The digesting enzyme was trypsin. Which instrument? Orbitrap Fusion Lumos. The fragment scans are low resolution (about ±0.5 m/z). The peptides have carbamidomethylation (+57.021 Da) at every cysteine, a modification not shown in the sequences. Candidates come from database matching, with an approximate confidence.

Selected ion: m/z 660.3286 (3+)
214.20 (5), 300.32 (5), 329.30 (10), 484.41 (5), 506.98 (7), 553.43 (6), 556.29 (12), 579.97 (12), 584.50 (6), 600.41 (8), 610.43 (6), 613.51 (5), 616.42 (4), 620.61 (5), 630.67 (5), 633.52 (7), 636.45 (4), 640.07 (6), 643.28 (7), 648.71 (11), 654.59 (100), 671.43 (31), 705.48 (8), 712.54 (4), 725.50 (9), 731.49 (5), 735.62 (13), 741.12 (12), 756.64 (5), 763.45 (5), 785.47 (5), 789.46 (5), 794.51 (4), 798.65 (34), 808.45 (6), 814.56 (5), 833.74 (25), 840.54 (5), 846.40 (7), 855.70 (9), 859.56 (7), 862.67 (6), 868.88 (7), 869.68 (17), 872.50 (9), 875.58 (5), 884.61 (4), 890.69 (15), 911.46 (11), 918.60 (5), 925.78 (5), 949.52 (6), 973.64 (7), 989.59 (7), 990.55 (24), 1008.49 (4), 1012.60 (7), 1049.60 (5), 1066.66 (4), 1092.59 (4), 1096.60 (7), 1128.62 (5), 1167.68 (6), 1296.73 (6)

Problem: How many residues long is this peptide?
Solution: Length: 19 residues.

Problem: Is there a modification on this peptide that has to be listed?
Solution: Negative.

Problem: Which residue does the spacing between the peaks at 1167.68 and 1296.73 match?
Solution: The residue matching the gap of 129.05 is glutamate (E), residue mass 129.04.

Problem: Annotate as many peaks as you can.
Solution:
y6+: 725.50
y7+: 840.54
y8+: 911.46
y10+: 1096.60
y11+: 1167.68
y11++: 584.50
y12+: 1296.73
y12++: 648.71
y13++: 705.48
y14++: 741.12
y15++: 798.65
y17++: 890.69
y5-H2O+: 636.45
b6-NH3+: 553.43
b8-H2O+: 794.51

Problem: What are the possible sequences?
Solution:
- QAAIDAIEAGKADAYTENK, very high

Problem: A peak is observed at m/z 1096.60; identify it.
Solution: The peak at m/z 1096.60 comes from y10+, that is, the last 10 residues (GKADAYTENK), charge 1+.

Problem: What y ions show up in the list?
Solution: y6, y7, y8, y10, y11, y12, y13, y14, y15 and y17.

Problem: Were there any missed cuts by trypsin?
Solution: n = 1; after K11.